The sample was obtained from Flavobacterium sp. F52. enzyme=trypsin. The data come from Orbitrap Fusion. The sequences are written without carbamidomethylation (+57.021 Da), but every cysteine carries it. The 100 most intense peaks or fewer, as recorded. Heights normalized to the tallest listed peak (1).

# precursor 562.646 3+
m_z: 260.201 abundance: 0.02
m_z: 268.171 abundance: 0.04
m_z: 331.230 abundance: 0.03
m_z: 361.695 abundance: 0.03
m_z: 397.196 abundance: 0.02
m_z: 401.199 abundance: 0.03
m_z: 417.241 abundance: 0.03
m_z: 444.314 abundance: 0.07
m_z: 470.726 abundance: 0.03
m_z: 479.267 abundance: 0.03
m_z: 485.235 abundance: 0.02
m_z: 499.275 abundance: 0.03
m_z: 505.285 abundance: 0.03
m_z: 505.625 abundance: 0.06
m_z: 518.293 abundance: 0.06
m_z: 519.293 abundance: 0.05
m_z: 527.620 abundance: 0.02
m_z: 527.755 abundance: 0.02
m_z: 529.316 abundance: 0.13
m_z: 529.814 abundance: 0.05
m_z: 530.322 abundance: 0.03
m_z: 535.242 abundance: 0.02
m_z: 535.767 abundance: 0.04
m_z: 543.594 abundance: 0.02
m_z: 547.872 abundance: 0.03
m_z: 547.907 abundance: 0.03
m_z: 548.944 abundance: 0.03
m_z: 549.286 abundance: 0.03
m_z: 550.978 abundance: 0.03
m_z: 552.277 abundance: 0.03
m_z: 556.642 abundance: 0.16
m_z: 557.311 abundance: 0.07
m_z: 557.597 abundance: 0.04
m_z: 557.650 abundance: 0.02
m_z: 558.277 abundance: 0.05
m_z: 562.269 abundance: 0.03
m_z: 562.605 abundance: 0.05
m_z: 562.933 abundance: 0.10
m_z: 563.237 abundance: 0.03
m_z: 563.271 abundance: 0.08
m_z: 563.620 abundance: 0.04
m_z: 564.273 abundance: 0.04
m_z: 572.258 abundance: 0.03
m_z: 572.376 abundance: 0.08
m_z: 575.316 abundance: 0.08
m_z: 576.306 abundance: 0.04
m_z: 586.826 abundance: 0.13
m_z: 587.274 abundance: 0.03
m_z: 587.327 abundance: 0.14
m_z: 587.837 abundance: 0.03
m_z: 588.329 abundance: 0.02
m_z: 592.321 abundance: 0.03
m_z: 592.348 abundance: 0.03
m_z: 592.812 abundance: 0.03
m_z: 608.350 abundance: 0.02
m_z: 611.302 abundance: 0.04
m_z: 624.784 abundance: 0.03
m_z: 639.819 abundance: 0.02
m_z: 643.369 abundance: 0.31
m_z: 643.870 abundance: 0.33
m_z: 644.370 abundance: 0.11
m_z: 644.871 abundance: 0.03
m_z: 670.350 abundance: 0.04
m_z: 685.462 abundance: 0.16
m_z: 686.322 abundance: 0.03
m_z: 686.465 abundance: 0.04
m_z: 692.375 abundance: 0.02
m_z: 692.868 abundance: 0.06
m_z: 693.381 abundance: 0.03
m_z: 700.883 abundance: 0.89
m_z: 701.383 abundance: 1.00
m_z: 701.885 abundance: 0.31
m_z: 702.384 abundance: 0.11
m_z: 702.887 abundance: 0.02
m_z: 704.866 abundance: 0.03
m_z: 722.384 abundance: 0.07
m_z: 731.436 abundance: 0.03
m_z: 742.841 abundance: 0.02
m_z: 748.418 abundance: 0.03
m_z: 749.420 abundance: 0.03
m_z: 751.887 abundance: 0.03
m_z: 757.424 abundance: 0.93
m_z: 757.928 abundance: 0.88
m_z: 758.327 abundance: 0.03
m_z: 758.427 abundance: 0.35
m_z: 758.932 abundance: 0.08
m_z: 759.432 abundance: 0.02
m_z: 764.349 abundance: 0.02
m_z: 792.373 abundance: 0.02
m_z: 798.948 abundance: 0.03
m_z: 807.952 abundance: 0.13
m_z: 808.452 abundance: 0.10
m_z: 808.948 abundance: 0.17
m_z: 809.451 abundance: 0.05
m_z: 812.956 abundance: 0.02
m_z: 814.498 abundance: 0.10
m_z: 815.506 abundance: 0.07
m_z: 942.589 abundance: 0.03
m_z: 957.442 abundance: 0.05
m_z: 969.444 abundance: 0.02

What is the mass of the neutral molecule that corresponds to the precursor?
Take the m/z, subtract 1.00728, multiply what remains by 3, and you get 1684.916 Da.

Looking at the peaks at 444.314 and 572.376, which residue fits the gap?
They sit 128.062 apart, and that matches glutamine (Q) (residue mass 128.059).

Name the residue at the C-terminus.
Lysine (K)

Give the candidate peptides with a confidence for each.
ATIDLDDKELQIAIK
Confidence: 0.99
Competing matches: none

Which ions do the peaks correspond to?
701.383 y12^2+ iso1; 757.424 y13^2+; 700.883 y12^2+; 757.928 y13^2+ iso1; 758.427 y13^2+ iso2; 643.870 y11^2+ iso1; 701.885 y12^2+ iso2; 643.369 y11^2+; 808.948 y14^2+ iso2; 685.462 y6; 556.642 precursor-H2O^3+; 587.327 y10^2+ iso1; 529.316 y9^2+; 807.952 y14^2+; 586.826 y10^2+; 702.384 y12^2+ iso3; 644.370 y11^2+ iso2; 808.452 y14^2+ iso1; 814.498 y7; 572.376 y5; 758.932 y13^2+ iso3; 815.506 y7 iso1; 444.314 y4; 529.814 y9^2+ iso1; 809.451 y14^2+ iso3; 611.302 b6-H2O; 268.171 b3-H2O; 686.465 y6 iso1; 644.871 y11^2+ iso3; 401.199 b4; 942.589 y8; 748.418 y13-H2O^2+; 704.866 b13-H2O^2+; 331.230 y3; 798.948 y14-H2O^2+; 505.285 y13^3+; 260.201 y2; 692.375 y12-NH3^2+